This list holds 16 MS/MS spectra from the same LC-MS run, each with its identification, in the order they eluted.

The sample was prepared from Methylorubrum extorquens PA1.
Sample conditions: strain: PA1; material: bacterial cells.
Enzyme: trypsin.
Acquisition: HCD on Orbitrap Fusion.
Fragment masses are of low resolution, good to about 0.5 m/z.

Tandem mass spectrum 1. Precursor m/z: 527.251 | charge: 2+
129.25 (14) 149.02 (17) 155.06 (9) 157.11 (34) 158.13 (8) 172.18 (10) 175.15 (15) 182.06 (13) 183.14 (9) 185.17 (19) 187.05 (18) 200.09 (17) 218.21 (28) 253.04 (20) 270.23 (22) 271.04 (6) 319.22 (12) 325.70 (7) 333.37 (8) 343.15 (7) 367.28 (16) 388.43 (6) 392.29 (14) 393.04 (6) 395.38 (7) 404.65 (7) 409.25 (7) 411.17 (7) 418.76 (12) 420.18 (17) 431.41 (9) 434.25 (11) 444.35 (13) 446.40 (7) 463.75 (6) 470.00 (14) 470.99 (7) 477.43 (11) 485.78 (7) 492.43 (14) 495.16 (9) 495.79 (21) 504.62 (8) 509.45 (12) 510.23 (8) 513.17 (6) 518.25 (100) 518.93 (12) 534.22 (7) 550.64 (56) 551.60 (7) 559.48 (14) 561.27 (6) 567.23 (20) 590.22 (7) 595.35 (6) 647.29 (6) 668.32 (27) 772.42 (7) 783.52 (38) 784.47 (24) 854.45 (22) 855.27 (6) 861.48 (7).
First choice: QAGETFTSGR [0.99]
Calculated mass: 1052.4887 Da
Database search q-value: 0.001
Precursor neutral mass: 1052.487 Da
Residues whose order the peaks leave open: Q1-A2, G3-E4, S8-G9
Peak assignments: 157.11 y1-H2O; 172.18 a2; 175.15 y1; 182.06 b2-H2O; 200.09 b2; 319.22 y3; 325.70 y6-H2O²⁺; 420.18 y4; 518.25 precursor-H2O²⁺; 567.23 y5; 668.32 y6; 854.45 y8; 855.27 y8 isotope; 861.48 b9-H2O

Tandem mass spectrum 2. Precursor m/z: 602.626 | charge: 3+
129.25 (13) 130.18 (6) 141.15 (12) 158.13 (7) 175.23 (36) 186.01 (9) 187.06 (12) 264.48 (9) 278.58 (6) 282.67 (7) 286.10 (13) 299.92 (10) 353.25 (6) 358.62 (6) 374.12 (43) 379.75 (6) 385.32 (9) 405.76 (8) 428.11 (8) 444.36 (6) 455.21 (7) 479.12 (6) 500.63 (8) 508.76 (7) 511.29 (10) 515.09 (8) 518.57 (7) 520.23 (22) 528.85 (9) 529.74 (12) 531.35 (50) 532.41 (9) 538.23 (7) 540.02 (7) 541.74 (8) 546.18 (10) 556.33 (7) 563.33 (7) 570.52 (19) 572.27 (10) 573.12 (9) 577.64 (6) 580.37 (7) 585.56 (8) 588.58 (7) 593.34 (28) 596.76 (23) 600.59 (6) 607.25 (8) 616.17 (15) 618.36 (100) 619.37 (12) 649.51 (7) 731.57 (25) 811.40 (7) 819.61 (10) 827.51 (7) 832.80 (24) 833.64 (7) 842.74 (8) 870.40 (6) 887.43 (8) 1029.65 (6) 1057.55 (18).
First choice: KNANGASDSETLSGAVER [0.90]
Calculated mass: 1804.8551 Da
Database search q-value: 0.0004
Source protein: DNA-binding transcriptional regulator NtrC (glnG, A0A1S1P8H2)
Protein positions: 401-418
Precursor neutral mass: 1804.856 Da
Residues whose order the peaks leave open: K1-A6, S7-D8, S9-E10, G14-E17
Peak assignments: 175.23 y1; 286.10 y2-H2O or a3; 379.75 b8²⁺; 385.32 y3-H2O; 531.35 y5; 532.41 y5 isotope; 556.33 b6; 596.76 precursor-H2O³⁺; 618.36 y6; 619.37 y6 isotope; 731.57 y7; 827.51 b9-H2O; 832.80 y8; 833.64 y8 isotope; 1057.55 b11-H2O

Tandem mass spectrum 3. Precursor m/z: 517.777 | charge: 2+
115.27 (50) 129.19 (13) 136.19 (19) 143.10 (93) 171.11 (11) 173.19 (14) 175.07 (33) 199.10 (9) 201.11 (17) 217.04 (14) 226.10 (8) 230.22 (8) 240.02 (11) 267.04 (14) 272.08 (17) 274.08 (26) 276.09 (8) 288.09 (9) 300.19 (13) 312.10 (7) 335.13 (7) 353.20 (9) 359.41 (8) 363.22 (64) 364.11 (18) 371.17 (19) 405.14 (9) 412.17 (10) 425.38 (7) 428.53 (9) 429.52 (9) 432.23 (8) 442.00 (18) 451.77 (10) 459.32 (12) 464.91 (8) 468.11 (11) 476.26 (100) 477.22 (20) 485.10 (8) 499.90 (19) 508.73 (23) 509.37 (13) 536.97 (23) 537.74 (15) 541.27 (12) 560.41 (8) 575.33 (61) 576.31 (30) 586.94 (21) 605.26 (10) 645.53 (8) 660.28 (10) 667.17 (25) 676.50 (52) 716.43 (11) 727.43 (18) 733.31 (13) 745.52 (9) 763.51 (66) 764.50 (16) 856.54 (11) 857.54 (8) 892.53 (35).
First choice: AAESTVLSTR [0.99]
Calculated mass: 1033.5404 Da
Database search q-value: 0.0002
Precursor neutral mass: 1033.539 Da
Residues whose order the peaks leave open: none
Peak assignments: 115.27 a2; 143.10 b2; 175.07 y1; 272.08 b3; 276.09 y2; 363.22 y3; 364.11 y3 isotope; 432.23 a5; 476.26 y4; 477.22 y4 isotope; 508.73 precursor-H2O²⁺; 541.27 b6-H2O; 575.33 y5; 576.31 y5 isotope; 676.50 y6; 763.51 y7; 764.50 y7 isotope; 892.53 y8

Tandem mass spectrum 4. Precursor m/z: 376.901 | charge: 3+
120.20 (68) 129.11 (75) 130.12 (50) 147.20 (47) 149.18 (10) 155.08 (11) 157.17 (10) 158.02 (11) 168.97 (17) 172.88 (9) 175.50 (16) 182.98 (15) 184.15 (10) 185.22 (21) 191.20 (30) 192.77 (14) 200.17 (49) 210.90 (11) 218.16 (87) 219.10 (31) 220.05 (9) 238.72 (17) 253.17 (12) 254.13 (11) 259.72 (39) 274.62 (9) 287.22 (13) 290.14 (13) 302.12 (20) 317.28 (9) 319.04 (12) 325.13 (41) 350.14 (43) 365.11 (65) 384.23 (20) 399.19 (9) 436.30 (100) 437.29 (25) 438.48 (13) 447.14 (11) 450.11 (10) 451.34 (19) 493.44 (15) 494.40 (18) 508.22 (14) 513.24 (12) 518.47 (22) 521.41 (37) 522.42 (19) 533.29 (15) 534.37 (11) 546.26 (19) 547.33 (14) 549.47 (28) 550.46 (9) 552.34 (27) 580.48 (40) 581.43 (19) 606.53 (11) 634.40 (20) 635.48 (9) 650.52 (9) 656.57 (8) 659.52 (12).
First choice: NLRPVLAFAK [0.99]
Calculated mass: 1127.6815 Da
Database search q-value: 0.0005
Precursor neutral mass: 1127.681 Da
Residues whose order the peaks leave open: N1-L2
Peak assignments: 120.20 Imm-F; 129.11 y1-H2O; 147.20 y1; 192.77 b3²⁺; 200.17 a2 or y2-H2O; 218.16 y2; 325.13 y6²⁺; 365.11 y3; 384.23 b3; 436.30 y4; 437.29 y4 isotope; 451.34 y8²⁺; 549.47 y5; 550.46 y5 isotope; 580.48 b5; 581.43 b5 isotope

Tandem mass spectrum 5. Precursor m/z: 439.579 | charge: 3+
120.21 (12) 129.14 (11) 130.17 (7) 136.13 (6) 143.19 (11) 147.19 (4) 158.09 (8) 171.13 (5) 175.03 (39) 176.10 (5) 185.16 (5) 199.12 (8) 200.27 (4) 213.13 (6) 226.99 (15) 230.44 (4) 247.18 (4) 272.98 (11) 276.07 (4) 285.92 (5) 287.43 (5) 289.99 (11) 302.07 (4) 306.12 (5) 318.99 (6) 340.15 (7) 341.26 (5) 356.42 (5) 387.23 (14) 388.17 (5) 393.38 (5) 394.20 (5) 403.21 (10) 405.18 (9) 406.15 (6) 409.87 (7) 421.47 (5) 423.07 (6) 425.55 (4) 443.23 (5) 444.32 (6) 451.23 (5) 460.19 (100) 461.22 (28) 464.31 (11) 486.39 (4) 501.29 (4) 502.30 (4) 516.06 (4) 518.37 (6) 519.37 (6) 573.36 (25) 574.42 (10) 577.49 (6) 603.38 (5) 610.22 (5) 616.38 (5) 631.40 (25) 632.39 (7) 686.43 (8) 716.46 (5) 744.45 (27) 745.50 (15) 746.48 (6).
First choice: KFEPELLGIDR [0.99]
Calculated mass: 1315.7136 Da
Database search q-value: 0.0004
Source protein: Probable septum site-determining protein MinC (minC, A0AAX3WMT2)
Protein positions: 186-196
Precursor neutral mass: 1315.715 Da
Residues whose order the peaks leave open: K1-F2
Peak assignments: 120.21 Imm-F; 158.09 y1-NH3; 175.03 y1; 276.07 b2; 289.99 y2; 387.23 b3-H2O; 403.21 y3; 405.18 b3; 443.23 y4-NH3; 460.19 y4; 461.22 y4 isotope; 502.30 b4; 573.36 y5; 574.42 y5 isotope; 631.40 b5; 632.39 b5 isotope; 686.43 y6; 744.45 b6; 745.50 b6 isotope

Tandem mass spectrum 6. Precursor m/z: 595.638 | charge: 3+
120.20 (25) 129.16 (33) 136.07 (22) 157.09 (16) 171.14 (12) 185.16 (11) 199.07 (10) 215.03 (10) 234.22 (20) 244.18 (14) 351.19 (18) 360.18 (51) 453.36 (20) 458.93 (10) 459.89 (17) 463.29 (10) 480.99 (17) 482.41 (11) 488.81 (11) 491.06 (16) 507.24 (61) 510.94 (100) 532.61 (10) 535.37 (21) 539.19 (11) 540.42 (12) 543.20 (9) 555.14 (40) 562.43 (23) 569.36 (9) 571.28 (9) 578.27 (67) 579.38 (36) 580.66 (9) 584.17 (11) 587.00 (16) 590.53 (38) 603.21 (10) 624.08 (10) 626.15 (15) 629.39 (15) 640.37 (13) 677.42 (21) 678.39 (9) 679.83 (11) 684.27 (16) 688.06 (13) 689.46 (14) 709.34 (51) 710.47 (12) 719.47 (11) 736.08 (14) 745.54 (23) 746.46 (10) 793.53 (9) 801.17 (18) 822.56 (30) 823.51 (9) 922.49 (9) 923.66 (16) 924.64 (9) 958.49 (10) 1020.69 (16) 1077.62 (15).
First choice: [-17.0265]-QALDKYKYDVAFGGAR [0.99]
Calculated mass: 1783.8893 Da
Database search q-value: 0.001
Source protein: Sulfate adenylyltransferase subunit 2 (cysD, A9W4X2)
Protein positions: 128-143
Precursor neutral mass: 1783.892 Da
Residues whose order the peaks leave open: Q1-L3, Y6-D9, G13-R16
Peak assignments: 120.20 Imm-F; 136.07 Imm-Y; 157.09 y1-H2O; 360.18 y4; 507.24 y5; 539.19 b5; 555.14 b9²⁺; 578.27 y6; 624.08 y11²⁺; 677.42 y7; 678.39 y7 isotope; 684.27 b6-H2O; 688.06 y12²⁺; 745.54 y13²⁺

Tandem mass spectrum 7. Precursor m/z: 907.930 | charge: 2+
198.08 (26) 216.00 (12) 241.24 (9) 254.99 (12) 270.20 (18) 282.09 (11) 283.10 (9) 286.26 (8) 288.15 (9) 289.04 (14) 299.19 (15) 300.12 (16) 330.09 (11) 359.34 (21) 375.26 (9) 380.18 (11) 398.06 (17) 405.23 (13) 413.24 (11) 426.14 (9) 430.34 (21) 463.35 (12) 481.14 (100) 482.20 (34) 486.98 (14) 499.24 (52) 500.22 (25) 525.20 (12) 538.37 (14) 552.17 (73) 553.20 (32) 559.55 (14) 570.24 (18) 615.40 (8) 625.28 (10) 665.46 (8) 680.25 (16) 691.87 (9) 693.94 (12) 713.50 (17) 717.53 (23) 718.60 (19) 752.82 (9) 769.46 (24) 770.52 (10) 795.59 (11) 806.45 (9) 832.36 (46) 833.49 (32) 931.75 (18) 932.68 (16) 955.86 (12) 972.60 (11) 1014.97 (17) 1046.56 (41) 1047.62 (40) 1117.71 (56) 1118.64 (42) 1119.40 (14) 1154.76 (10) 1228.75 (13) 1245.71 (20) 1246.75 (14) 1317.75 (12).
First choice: [-17.0265]-QASQTAQADVDSAEAALR [0.99]
Calculated mass: 1813.8442 Da
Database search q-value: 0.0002
Precursor neutral mass: 1813.845 Da
Residues whose order the peaks leave open: Q1-S3, S12-E14, L17-R18
Peak assignments: 270.20 b3; 288.15 y2; 359.34 y3; 380.18 b4-H2O; 398.06 b4; 413.24 y4-NH3; 430.34 y4; 481.14 b5-H2O; 482.20 b5-H2O isotope; 499.24 b5; 552.17 b6-H2O; 553.20 b6-H2O isotope; 559.55 y5 or y11²⁺; 570.24 b6; 680.25 b7-H2O; 717.53 y7; 769.46 b8; 770.52 b8 isotope; 832.36 y8; 833.49 y8 isotope; 931.75 y9; 1046.56 y10; 1117.71 y11; 1118.64 y11 isotope; 1245.71 y12; 1246.75 y12 isotope

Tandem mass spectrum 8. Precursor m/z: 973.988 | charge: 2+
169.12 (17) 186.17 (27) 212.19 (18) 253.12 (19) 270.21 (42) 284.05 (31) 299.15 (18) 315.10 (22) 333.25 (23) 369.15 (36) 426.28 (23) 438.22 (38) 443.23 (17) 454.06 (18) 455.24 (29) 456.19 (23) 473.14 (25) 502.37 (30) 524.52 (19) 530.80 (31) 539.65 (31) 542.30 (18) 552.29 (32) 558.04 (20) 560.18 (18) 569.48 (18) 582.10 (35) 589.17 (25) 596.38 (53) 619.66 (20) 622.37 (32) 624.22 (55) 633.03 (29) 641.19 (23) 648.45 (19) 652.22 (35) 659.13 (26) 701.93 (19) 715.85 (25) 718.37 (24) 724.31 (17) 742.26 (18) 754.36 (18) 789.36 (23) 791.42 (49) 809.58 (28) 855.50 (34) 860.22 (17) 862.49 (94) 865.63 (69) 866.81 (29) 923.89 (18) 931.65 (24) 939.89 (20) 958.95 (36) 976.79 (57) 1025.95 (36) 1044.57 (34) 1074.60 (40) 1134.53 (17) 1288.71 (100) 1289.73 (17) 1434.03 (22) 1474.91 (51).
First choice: ASEGQSVTLVLADEVDASR [0.90]
Calculated mass: 1945.9593 Da
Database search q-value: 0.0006
Source protein: Sulfate adenylyltransferase subunit 1 (cysN, A9W4X1)
Protein positions: 298-316
Precursor neutral mass: 1945.961 Da
Residues whose order the peaks leave open: A1-Q5, T8-L9, V10-L11, D13-D16, A17-R19
Peak assignments: 270.21 b3-H2O; 333.25 y3; 455.24 b5-H2O; 473.14 b5; 542.30 b6-H2O; 560.18 b6; 791.42 y7; 855.50 b9-H2O; 862.49 y8; 1074.60 y10; 1288.71 y12; 1289.73 y12 isotope; 1474.91 y14

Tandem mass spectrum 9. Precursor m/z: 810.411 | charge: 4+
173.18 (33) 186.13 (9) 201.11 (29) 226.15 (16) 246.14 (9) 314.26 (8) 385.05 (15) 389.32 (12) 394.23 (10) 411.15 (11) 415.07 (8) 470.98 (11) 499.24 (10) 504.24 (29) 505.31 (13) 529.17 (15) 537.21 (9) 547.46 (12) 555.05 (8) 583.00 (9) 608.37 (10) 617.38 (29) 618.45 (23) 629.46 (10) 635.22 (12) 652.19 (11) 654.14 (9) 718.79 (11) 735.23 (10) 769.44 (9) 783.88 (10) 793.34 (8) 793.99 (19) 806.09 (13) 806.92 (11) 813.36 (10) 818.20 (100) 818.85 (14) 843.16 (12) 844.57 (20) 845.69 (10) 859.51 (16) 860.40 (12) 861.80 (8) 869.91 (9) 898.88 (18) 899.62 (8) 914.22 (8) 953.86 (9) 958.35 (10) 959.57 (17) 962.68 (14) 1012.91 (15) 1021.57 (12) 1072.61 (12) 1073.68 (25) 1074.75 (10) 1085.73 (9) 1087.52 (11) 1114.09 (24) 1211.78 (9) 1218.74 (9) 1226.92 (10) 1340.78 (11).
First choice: SILDEAGTPQGQTQQTDKPVNADNLLDTLR [0.98]
Calculated mass: 3237.6113 Da
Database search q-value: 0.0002
Source protein: Protein-export membrane protein SecG (secG, A0AAX3WHA4)
Protein positions: 82-111
Precursor neutral mass: 3237.615 Da
Residues whose order the peaks leave open: S1-I2, D4-A6, G7-T8, P9-Q10, T13-Q15, T16-K18, P19-A22, N24-L25, T28-R30
Peak assignments: 173.18 a2; 201.11 b2; 314.26 b3; 389.32 y3; 504.24 y4; 617.38 y5; 629.46 b6; 806.09 precursor-H2O⁴⁺; 818.20 y22³⁺; 843.16 y15²⁺; 844.57 y7; 845.69 y7 isotope; 959.57 y8; 1021.57 y18²⁺; 1085.73 y19²⁺; 1114.09 y20²⁺; 1226.92 y22²⁺; 1340.78 y12

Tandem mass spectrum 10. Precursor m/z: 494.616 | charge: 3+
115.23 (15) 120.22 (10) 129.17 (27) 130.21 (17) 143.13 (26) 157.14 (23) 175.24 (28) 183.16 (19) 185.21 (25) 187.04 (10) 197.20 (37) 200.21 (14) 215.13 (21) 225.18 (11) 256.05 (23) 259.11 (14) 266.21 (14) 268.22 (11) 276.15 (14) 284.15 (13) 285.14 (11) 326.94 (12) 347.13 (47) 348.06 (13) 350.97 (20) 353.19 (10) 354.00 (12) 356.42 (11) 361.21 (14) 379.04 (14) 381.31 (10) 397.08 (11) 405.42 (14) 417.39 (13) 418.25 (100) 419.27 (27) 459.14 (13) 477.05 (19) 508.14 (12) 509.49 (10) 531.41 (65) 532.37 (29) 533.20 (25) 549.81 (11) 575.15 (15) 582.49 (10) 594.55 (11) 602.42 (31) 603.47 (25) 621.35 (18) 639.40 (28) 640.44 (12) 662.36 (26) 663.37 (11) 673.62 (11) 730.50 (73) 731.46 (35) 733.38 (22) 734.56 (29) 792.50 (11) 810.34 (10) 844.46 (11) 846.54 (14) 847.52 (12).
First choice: EIEGPLIGAALAATR [0.99]
Calculated mass: 1480.8249 Da
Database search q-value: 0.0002
Source protein: DNA-binding transcriptional regulator NtrC (glnG, A0A1S1P8H2)
Protein positions: 443-457
Precursor neutral mass: 1480.826 Da
Residues whose order the peaks leave open: E1-L6
Peak assignments: 157.14 y1-H2O; 175.24 y1; 225.18 b2-H2O; 276.15 y2; 347.13 y3; 405.42 b8²⁺; 418.25 y4; 419.27 y4 isotope; 531.41 y5; 532.37 y5 isotope; 602.42 y6; 621.35 b6-H2O; 639.40 b6; 640.44 b6 isotope; 730.50 y8; 731.46 y8 isotope

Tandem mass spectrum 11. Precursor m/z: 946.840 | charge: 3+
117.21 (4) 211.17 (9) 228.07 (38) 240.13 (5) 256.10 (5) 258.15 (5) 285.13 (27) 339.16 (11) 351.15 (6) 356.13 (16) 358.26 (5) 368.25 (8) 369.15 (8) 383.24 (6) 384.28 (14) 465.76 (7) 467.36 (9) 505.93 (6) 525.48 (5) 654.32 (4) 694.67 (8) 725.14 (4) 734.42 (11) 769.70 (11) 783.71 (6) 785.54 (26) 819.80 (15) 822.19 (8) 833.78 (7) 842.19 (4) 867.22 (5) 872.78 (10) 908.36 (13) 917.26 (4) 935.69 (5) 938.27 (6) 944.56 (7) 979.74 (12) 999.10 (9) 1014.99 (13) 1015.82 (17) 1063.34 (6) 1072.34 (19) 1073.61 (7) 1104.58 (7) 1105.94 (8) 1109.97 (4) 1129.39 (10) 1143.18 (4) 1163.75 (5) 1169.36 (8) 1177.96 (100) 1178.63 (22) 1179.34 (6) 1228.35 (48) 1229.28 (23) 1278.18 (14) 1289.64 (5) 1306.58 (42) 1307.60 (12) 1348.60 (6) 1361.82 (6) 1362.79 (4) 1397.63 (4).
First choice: VQGVTPDIAESVGLDRPTGVLVASMQAK [0.90]
Calculated mass: 2837.4957 Da
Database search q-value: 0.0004
Precursor neutral mass: 2837.498 Da
Residues whose order the peaks leave open: V1-Q2, P6-I8, E10-V12, G13-R16, T18-L21, V22-K28
Peak assignments: 211.17 b2-NH3; 228.07 b2; 285.13 b3; 384.28 b4; 467.36 b5-H2O; 734.42 y7; 785.54 y23³⁺; 819.80 b16²⁺; 822.19 y16²⁺; 979.74 y19²⁺; 1014.99 y20²⁺; 1104.58 y11; 1129.39 y22²⁺ or b23-H2O²⁺; 1177.96 y23²⁺; 1178.63 b12-H2O; 1228.35 y24²⁺; 1306.58 y26²⁺

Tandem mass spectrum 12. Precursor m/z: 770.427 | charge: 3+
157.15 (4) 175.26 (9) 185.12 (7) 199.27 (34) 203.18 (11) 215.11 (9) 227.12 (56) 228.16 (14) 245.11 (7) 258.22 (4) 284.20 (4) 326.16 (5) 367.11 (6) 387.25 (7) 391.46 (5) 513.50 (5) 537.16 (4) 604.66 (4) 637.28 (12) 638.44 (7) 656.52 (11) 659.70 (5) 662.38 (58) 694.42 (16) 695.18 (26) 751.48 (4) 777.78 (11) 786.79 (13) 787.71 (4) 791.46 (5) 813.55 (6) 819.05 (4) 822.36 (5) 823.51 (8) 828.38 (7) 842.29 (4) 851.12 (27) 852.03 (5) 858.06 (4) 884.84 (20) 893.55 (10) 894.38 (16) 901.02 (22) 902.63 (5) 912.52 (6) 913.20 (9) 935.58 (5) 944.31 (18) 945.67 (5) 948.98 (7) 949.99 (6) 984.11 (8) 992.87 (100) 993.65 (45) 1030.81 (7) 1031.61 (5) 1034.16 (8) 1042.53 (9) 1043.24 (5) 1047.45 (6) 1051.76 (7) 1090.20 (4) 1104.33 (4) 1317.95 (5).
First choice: LIVPSVENAIAGDAFRPGDVIR [0.99]
Calculated mass: 2308.2539 Da
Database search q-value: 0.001
Source protein: Leucine aminopeptidase (TK0001_2792, A0A2N9APW5)
Protein positions: 282-303
Precursor neutral mass: 2308.259 Da
Residues whose order the peaks leave open: S5-V6, N8-I10, A11-D13, A14-R16, P17-D19, V20-I21
Peak assignments: 157.15 y1-H2O; 175.26 y1; 199.27 a2; 227.12 b2; 326.16 b3; 387.25 y3; 637.28 y12²⁺; 656.52 y6; 662.38 y19³⁺; 695.18 y20³⁺; 777.78 y15-H2O²⁺; 786.79 y15²⁺; 851.12 y16²⁺; 944.31 y18²⁺; 992.87 y19²⁺; 1030.81 y9; 1031.61 y9 isotope; 1042.53 y20²⁺

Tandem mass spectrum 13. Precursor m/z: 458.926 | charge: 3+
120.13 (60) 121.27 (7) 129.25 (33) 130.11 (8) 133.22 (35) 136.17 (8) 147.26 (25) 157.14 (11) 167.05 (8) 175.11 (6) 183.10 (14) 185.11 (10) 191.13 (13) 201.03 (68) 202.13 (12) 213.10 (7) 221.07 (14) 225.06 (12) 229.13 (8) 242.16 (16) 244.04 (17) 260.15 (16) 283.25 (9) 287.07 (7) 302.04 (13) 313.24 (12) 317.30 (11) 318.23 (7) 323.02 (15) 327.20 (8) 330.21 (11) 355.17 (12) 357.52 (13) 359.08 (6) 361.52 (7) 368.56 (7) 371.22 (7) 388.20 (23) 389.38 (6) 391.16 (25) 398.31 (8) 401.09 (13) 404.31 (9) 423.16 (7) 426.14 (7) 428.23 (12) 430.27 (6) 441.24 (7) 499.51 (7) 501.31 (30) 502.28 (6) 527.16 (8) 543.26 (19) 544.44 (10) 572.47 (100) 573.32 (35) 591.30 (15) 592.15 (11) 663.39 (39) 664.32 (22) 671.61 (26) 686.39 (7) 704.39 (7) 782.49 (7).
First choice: EAFAGDIVALAGLK [0.99]
Calculated mass: 1373.7555 Da
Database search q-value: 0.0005
Source protein: Elongation factor G (fusA, A9W4P8)
Protein positions: 368-381
Precursor neutral mass: 1373.756 Da
Residues whose order the peaks leave open: E1-A2, F3-D6
Peak assignments: 120.13 Imm-F; 129.25 y1-H2O; 147.26 y1; 183.10 b2-H2O; 201.03 b2; 242.16 y2-H2O; 260.15 y2; 317.30 y3; 330.21 b3-H2O; 371.22 y4-NH3; 388.20 y4; 389.38 y4 isotope; 501.31 y5; 502.28 y5 isotope; 572.47 y6; 573.32 y6 isotope; 591.30 b6; 671.61 y7; 686.39 b7-H2O; 704.39 b7

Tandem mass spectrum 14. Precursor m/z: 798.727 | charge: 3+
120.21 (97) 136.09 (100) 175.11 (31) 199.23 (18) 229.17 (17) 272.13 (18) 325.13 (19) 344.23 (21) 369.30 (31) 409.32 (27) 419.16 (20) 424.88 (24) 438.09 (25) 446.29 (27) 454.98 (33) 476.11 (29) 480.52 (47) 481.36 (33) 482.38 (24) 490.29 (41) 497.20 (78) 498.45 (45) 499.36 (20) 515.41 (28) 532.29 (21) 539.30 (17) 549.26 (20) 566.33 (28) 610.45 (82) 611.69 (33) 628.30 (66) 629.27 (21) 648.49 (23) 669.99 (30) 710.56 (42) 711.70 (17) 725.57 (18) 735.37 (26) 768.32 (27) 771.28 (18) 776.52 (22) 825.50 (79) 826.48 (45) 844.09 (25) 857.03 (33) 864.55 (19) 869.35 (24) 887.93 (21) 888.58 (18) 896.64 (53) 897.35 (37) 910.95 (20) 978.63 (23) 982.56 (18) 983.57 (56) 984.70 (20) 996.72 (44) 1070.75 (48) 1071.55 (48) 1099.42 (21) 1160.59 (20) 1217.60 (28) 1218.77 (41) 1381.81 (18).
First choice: QTITALPTTSYFSSADSFGMIR [0.99]
Calculated mass: 2393.1573 Da
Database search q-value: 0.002
Precursor neutral mass: 2393.159 Da
Residues whose order the peaks leave open: Q1-A5, T8-Y11, S17-F18, M20-I21
Peak assignments: 120.21 Imm-F; 136.09 Imm-Y; 175.11 y1; 419.16 y3; 476.11 y4; 515.41 b5; 610.45 b6-H2O; 628.30 b6; 629.27 b6 isotope; 710.56 y6; 711.70 y6 isotope; 725.57 b7; 825.50 y7; 896.64 y8; 983.57 y9; 984.70 y9 isotope; 996.72 b10-H2O; 1070.75 y10; 1217.60 y11

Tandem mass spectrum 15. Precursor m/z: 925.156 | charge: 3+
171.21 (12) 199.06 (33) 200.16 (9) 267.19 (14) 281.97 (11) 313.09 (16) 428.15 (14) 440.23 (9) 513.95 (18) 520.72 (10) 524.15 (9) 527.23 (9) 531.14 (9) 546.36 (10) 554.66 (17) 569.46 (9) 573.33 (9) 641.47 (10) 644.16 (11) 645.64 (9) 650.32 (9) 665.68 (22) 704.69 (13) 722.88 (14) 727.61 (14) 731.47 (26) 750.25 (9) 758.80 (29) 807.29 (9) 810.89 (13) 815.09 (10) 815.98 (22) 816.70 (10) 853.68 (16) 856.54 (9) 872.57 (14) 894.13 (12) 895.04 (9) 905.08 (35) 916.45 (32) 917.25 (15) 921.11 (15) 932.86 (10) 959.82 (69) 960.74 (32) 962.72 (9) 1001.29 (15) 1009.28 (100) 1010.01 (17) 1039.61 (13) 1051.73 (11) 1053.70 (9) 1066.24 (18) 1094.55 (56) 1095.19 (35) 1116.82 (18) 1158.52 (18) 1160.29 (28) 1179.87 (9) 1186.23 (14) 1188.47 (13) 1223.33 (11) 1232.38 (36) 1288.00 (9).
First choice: VVISGMGIVSSIGNNTGEVLDSLREAR [0.90]
Calculated mass: 2772.4440 Da
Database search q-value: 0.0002
Precursor neutral mass: 2772.446 Da
Residues whose order the peaks leave open: I3-S4, G5-M6, G7-I8, G13-D21, S22-L23, R24-R27
Peak assignments: 171.21 a2; 199.06 b2; 531.14 y4; 731.47 y6; 815.98 y15²⁺; 856.54 b9; 872.57 y16²⁺; 916.45 y17²⁺; 959.82 y18²⁺ or y8; 1009.28 y19²⁺; 1094.55 y21²⁺; 1188.47 y23²⁺

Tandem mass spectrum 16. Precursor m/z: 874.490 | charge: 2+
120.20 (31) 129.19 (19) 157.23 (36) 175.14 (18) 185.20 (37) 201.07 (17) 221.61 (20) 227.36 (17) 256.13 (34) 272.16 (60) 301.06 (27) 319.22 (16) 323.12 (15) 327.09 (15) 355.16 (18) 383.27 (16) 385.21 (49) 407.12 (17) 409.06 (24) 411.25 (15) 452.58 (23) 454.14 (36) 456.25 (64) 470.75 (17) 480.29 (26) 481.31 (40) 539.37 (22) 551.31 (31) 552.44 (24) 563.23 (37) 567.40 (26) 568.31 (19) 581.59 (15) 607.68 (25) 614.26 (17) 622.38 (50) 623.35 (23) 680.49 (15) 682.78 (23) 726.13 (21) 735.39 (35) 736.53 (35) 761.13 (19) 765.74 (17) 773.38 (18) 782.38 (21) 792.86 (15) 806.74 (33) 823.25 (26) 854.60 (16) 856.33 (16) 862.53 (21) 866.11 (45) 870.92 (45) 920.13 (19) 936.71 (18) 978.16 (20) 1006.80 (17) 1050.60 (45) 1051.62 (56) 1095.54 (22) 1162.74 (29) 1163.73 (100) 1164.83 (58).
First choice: ALLSSILDEAIAAAHPR [0.99]
Calculated mass: 1746.9628 Da
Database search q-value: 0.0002
Precursor neutral mass: 1746.965 Da
Residues whose order the peaks leave open: A1-L2, S5-I6, D8-A10, A14-H15
Peak assignments: 157.23 a2 or y1-H2O; 175.14 y1; 185.20 b2; 272.16 y2; 385.21 b4; 480.29 y4; 551.31 y5; 567.40 b6-H2O; 622.38 y6; 623.35 y6 isotope; 680.49 b7-H2O; 726.13 y14²⁺; 735.39 y7; 782.38 y15²⁺; 1050.60 y10; 1163.73 y11; 1164.83 y11 isotope